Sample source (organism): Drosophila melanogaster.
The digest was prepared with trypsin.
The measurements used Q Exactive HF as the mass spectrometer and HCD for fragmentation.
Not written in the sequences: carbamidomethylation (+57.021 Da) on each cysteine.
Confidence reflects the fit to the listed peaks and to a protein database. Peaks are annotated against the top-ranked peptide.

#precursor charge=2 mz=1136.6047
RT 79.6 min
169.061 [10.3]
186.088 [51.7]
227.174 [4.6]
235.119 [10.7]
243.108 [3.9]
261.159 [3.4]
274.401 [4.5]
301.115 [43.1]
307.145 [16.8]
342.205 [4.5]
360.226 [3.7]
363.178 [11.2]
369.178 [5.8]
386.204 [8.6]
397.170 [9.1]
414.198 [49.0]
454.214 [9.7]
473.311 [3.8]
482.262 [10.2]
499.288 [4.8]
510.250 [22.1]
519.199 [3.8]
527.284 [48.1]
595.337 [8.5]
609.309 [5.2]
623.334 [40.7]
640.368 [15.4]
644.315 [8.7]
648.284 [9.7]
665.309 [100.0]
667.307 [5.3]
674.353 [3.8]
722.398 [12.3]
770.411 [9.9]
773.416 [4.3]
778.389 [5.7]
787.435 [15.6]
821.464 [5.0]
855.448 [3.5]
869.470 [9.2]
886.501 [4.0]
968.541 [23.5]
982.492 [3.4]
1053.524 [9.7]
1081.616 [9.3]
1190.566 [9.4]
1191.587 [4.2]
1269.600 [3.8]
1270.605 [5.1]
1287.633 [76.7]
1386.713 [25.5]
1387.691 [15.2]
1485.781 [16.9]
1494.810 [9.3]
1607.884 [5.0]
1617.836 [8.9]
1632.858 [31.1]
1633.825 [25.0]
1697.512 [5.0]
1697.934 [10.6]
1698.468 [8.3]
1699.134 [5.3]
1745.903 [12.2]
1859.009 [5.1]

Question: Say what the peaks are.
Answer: 307.145 is y2; 454.214 is y3; 665.309 is y5; 778.389 is y6; 1053.524 is y8; 1190.566 is y9; 1287.633 is y10; 644.315 is y10^2+; 1386.713 is y11; 1485.781 is y12; 1632.858 is y13; 1745.903 is y14; 1859.009 is y15; 186.088 is b2; 301.115 is b3; 414.198 is b4; 527.284 is b5; 640.368 is b6; 787.435 is b7; 886.501 is b8; 1494.810 is b13; 1607.884 is b14; 648.284 is y5-NH3; 1270.605 is y10-NH3; 169.061 is b2-NH3; 397.170 is b4-NH3; 510.250 is b5-NH3; 623.334 is b6-NH3; 770.411 is b7-NH3; 869.470 is b8-NH3; 968.541 is b9-NH3; 386.204 is a4; 499.288 is a5; 227.174 is internal-IL; 235.119 is internal-PH; 261.159 is internal-IF; 342.205 is internal-DIL; 360.226 is internal-IFV; 363.178 is internal-PHQ; 473.311 is internal-LIFV; 519.199 is internal-PNFC

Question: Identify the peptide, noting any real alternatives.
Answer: NADILIFVVPHQFIPNFCK
Conf.: almost certain, 99%

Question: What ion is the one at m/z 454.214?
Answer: m/z 454.214 = y3; the last 3 residues (FCK), charge 1+.

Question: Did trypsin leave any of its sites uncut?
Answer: No missed cleavages.